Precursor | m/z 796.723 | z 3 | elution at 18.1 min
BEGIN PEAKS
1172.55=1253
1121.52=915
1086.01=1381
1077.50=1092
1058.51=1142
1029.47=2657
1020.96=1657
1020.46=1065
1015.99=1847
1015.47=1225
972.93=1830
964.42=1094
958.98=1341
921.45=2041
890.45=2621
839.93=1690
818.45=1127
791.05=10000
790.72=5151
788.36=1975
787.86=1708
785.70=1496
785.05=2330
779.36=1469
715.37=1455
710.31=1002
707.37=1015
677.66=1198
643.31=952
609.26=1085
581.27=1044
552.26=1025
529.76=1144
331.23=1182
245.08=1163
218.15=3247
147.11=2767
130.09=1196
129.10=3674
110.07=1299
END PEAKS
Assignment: EDLNHTGAHKLNHCMGEGLLAK (prob. 99%)
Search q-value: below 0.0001; From protein: Tryptophan synthase beta chain (trpB, B2UM74); Organism: Akkermansia muciniphila
Fragment ions:
imm. H: 110.07
y1-H2O+: 129.10
y1-NH3+: 130.09
y1+: 147.11
y2+: 218.15
b2+: 245.08
y3+: 331.23
y10++: 529.76
b10++: 552.26
a5+: 581.27
b5+: 609.26
y12++: 643.31
y13++: 707.37
b6+: 710.31
y20+++: 715.37
precursor-H2O+++: 790.72
precursor-NH3+++: 791.05
y8+: 818.45
y16++: 839.93
y17++: 890.45
y9+: 921.45
y18++: 958.98
b18-NH3++: 964.42
b18++: 972.93
y19++: 1015.99
b19-H2O++: 1020.46
b19-NH3++: 1020.96
b19++: 1029.47
y10+: 1058.51
b20-NH3++: 1077.50
b20++: 1086.01
b21++: 1121.52
y11+: 1172.55

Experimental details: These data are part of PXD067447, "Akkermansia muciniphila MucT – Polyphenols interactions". Origin (species): Akkermansia muciniphila ATCC BAA-835. Recorded for this sample: strain: MucT (ATCC BAA-835); material: cells; medium: basal medium; treatment: vehicle control; time: 21 h. Digest: trypsin. The spectra come from Orbitrap Exploris 480, and fragmentation was by HCD.